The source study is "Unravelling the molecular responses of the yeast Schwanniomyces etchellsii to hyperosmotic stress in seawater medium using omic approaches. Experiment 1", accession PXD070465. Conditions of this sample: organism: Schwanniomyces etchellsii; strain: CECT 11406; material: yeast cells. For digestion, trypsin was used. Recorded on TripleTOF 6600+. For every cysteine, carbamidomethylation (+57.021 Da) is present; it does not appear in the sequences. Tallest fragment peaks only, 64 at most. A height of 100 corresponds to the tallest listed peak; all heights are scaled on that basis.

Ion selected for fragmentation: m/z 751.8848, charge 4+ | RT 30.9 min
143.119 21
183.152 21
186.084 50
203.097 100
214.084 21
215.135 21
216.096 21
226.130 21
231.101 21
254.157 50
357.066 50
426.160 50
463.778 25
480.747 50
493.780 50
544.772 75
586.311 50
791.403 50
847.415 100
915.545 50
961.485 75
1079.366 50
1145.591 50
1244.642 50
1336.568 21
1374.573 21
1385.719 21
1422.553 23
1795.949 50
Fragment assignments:
- 847.42: y9
- 480.75: y10 2+ +L
- 544.77: y12 2+ +GA
- 1145.59: y13 +G
- 1244.64: y14 +V
- 1795.95: y21
- 231.10: b2 +ET
- 216.10: internal GSA
Peptide call: ETSGNSAASYLKPAALAGAVGGALGFGSASHGK
ID confidence: 0.60
Observed mass: 3003.510 Da